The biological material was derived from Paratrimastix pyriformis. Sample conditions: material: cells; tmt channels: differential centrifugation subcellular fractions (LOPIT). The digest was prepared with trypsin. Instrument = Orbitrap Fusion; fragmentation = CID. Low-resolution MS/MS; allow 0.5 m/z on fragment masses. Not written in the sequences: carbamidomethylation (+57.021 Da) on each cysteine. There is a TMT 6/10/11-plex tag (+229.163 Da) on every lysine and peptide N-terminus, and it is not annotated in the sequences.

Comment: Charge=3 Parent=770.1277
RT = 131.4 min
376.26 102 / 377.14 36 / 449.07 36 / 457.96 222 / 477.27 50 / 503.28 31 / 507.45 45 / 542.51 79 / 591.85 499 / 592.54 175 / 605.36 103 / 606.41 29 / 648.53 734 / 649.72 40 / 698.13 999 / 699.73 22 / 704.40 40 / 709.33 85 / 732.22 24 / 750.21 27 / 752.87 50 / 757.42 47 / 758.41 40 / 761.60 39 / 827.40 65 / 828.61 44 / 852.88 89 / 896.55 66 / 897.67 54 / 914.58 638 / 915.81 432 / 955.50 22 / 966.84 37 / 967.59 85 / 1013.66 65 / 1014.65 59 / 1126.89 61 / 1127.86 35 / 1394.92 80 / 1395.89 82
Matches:
1. DASPGAVQQVLVPLVQTK	99%
Monoisotopic mass: 2307.3568 Da; Precursor error: +1.9 ppm; Cleavages seen: 11 of 17; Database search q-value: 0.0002; Protein match: Peptidase C19 ubiquitin carboxyl-terminal hydrolase domain-containing protein (PAPYR_4615, A0ABQ8UJC1); Residues: 140-157; Taxon: Paratrimastix pyriformis; Neutral mass: 2307.361 Da
Annotation:
698.13 b12^2
648.53 b11^2
914.58 y6
591.85 b10^2
457.96 y6^2
605.36 y3
376.26 y1
852.88 b15^2
1395.89 b12 isotope
1394.92 b12
542.51 b9^2
896.55 y6-H2O
827.40 b7
1013.66 y7
477.27 y2
507.45 y7^2
704.40 y4
377.14 y1 isotope
503.28 b3
606.41 y3 isotope
955.50 b8